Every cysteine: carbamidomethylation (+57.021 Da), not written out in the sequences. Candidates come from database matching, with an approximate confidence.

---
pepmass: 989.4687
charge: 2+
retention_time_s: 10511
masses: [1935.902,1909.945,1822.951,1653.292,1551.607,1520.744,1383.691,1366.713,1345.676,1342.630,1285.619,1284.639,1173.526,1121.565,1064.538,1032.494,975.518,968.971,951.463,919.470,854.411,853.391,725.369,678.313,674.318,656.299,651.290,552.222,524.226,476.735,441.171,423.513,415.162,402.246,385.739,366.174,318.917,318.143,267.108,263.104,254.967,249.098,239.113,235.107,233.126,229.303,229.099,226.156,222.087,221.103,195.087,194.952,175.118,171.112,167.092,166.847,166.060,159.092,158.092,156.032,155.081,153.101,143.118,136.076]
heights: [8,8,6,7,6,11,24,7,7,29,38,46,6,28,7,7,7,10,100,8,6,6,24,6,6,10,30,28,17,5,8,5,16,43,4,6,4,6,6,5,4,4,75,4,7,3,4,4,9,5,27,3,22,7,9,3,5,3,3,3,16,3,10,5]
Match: (carb)-PGMEHVYGIPEHADNLR
Probability: 0.90
Close rivals: none close
Modifications: carbamylation on the N-terminus
Precursor error: +3.3 ppm
Cleavages seen: 10 of 16
Protein match: Neutral alpha-glucosidase AB (GANAB, Q14697)
Taxon: Homo sapiens
Neutral mass: 1976.923 Da
Assigned peaks: 136.08 = immonium Y; 158.09 = y1-NH3; 175.12 = y1; 366.17 = internal EHV; 402.25 = y3; 725.37 = y6; 854.41 = y7; 951.46 = y8; 1064.54 = y9; 1121.57 = y10; 1284.64 = y11; 1383.69 = y12; 1520.74 = y13

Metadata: Sample species: Homo sapiens. Recorded for this sample: material: colon mucosa biopsy; clinical group: rheumatoid arthritis, gastrointestinal healthy; method: label-free LC-MS/MS, Q Exactive Plus, positive DDA. The fragments were produced by HCD.